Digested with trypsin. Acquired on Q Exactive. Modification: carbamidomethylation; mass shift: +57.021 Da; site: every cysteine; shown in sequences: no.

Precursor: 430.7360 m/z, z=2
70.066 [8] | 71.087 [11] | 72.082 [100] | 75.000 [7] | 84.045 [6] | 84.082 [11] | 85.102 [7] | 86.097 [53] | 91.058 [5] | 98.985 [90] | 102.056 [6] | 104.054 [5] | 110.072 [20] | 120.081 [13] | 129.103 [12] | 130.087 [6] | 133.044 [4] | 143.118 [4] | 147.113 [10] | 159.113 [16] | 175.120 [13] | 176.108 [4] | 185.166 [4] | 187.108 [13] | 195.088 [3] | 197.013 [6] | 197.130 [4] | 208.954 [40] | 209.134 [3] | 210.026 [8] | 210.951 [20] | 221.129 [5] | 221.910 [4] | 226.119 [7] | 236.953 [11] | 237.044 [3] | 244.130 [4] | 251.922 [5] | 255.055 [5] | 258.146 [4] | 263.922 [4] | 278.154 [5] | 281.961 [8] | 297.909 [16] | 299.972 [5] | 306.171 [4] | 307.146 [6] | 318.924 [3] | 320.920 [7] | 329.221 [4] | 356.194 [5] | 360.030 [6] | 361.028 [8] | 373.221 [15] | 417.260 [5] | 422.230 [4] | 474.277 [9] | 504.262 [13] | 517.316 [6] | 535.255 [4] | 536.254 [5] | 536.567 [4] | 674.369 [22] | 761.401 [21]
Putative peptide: VSGLMPTR
ID confidence: 0.99
Molecular formula: C36H65N11O11S; Intensity explained: 40%; Bond coverage: 6 of 7; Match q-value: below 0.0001; Precursor neutral mass: 859.457 Da
Identified fragments: imm(P) at 70.066, imm(V) at 72.082, imm(L/I) at 86.097, imm(M) at 104.054, a2 at 159.113, y1 at 175.120, b2 at 187.108, b3-H2O at 226.119, b3 at 244.130, internal SGL at 258.146, y3-NH3 at 356.194, y3 at 373.221, y4 at 504.262, y6 at 674.369, y7 at 761.401